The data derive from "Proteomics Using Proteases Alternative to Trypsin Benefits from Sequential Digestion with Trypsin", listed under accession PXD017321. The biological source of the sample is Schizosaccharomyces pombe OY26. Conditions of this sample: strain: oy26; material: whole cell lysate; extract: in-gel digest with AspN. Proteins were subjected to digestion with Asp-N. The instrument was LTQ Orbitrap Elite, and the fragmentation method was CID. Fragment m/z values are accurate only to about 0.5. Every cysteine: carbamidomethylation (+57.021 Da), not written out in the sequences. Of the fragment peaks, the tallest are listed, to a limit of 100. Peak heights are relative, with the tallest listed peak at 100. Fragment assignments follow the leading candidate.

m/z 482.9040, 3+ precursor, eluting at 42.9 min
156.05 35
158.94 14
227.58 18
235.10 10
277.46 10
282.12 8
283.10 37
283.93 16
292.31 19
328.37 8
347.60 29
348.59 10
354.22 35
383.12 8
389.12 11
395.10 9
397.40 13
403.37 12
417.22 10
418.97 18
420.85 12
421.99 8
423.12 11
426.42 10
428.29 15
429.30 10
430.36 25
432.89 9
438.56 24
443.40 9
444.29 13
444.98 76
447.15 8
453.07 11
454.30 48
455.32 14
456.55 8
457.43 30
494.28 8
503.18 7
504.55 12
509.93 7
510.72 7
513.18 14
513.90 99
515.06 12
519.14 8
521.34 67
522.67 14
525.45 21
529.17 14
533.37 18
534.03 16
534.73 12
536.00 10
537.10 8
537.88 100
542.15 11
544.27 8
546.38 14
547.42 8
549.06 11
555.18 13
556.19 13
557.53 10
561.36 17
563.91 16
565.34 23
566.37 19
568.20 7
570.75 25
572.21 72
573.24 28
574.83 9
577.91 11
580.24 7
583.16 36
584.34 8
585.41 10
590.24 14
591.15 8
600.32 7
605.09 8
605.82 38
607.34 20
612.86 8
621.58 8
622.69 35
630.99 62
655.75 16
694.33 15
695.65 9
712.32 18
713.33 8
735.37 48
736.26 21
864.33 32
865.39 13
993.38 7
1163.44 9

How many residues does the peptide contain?
Residue count: 13.

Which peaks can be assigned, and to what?
156.05 [y(1)+]; 454.30 [y(4)+]; 227.58 [y(4)++]; 583.16 [y(5)+]; 712.32 [y(6)+]; 630.99 [y(11)++]; 572.21 [b(6)+]; 735.37 [b(7)+]; 864.33 [b(8)+]; 432.89 [b(8)++]; 993.38 [b(9)+]; 1163.44 [b(11)+]; 455.32 [y(4)+ M+1]; 573.24 [b(6)+ M+1]; 584.34 [y(5)+ M+1]; 713.33 [y(6)+ M+1]; 736.26 [b(7)+ M+1]; 865.39 [b(8)+ M+1]

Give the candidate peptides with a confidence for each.
DAARSAYEEGLKH (confidence 99%)

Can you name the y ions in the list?
y1, y4, y5, y6 and y11.